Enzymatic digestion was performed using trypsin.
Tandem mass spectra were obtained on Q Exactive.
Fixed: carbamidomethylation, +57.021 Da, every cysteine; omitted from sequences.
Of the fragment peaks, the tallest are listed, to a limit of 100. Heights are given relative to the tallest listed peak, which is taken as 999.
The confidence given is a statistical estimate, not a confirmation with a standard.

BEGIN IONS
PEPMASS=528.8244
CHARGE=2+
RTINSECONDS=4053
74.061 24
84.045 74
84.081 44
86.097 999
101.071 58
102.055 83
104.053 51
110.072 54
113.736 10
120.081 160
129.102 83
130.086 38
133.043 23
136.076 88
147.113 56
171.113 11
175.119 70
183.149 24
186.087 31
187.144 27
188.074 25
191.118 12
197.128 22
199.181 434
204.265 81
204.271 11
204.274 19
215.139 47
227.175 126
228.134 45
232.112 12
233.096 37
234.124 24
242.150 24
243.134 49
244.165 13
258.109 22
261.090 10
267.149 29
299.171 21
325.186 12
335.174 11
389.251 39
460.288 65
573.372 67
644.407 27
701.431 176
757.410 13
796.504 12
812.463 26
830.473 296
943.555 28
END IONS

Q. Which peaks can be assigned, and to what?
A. 175.119 is y1; 389.251 is y3; 460.288 is y4; 573.372 is y5; 644.407 is y6; 701.431 is y7; 830.473 is y8; 943.555 is y9; 227.175 is b2; 812.463 is y8-H2O; 199.181 is a2; 187.144 is int. TI-CO; 197.128 is int. TI-H2O; 215.139 is int. TI; 242.150 is int. GAL; 243.134 is int. LE; 258.109 is int. EGA; 74.061 is imm T; 84.045 is imm E-H2O; 86.097 is imm L/I; 102.055 is imm E

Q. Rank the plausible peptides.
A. LLEGALATIR (prob. 99%)

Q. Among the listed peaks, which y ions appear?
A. y1, y3, y4, y5, y6, y7, y8 and y9.

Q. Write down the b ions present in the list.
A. b2.

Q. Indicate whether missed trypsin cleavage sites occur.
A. No missed cleavages.